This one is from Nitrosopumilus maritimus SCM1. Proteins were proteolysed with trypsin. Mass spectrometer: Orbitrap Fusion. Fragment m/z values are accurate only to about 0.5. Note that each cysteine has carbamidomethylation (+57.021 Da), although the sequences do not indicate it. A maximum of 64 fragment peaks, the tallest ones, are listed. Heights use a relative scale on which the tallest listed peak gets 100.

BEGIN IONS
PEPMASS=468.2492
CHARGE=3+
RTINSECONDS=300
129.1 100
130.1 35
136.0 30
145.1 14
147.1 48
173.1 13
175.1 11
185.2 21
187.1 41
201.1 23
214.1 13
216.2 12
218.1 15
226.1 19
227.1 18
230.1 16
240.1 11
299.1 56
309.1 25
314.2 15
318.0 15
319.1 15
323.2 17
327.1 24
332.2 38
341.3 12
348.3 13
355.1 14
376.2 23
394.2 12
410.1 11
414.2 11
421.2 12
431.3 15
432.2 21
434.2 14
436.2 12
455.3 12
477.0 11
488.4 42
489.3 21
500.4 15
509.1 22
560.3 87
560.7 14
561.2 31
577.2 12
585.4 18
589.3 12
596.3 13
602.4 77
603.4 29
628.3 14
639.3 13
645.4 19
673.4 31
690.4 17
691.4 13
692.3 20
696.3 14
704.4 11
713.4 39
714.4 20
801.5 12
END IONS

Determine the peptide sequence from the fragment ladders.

Taking the precursor at m/z 468.2492 with its charge of 3+, we get a neutral mass of 1401.726 Da.

From a start of water plus a proton (19.018), the y ions read from the C-terminal end:
y1 147.1: +128.1 = K/Q
y2 218.1: +71.0 = A
y3 332.2: +114.1 = N
y4 431.3: +99.1 = V
y5 488.4: +57.1 = G
y6 602.4: +114.0 = N
Gap from the last y ion to MH+: 800.3 = a gap that this step does not resolve

b series, N-terminal end first, starting from the mass of a proton (1.007):
b ion 560.3: +559.3 = a gap that this step does not resolve
b ion 673.4: +113.1 = L/I
b ion 801.5: +128.1 = K/Q

These steps get as far as <gap 559.3>L(K/Q)NGVNA(K/Q), leaving the gaps open. L = Leu or Ile.

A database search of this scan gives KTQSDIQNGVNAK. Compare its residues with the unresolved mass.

559.3 Da is KTQSD, whose residues add up to 559.260.
Total: 1401.721 Da calculated, 1401.726 Da from the precursor.

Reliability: confident, 99%
Peaks accounted for: y1 (147.1), y2 (218.1), y3 (332.2), y4 (431.3), y4++ (216.2), y5 (488.4), y6 (602.4), b5 (560.3), b6 (673.4), b7 (801.5), y1-H2O (129.1), y2-NH3 (201.1), y3-H2O (314.2), y6 13C (603.4)